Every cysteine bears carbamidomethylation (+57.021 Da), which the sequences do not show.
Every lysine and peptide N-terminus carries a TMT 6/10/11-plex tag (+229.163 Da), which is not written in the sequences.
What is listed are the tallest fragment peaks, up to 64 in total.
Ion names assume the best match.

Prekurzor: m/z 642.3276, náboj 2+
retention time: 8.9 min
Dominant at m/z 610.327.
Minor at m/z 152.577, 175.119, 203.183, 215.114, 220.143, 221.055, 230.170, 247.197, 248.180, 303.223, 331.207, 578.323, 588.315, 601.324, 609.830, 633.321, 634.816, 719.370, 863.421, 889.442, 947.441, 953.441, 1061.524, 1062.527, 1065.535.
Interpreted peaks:
175.119  y1 +R
331.207  y3 +VG
719.370  y7
953.441  b7
215.114  y2-NH3
889.442  y9-CH4SO
303.223  a1
610.327  p-CH4SO^2+
633.321  p-H2O^2+
230.170  intact tag
First choice: TM(+15.99)SATSEVGR
Assignment confidence: 0.90
Monoisotopic mass: 1282.6390 Da
Mass error: +1.3 ppm
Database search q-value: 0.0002
Order taken from the database: T1-S3, A4-E7, V8-G9

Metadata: Sample organism: Oceanidesulfovibrio marinus. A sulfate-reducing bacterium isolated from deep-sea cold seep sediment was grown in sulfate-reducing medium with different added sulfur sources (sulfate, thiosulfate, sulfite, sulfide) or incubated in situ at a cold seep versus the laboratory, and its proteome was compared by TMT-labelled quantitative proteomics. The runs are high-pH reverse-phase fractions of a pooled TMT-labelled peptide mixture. Conditions of this sample: run type: fraction series; strain: CS1; material: cells. Protein digestion was performed with trypsin. Acquisition details: instrument Q Exactive Plus, fragmentation HCD.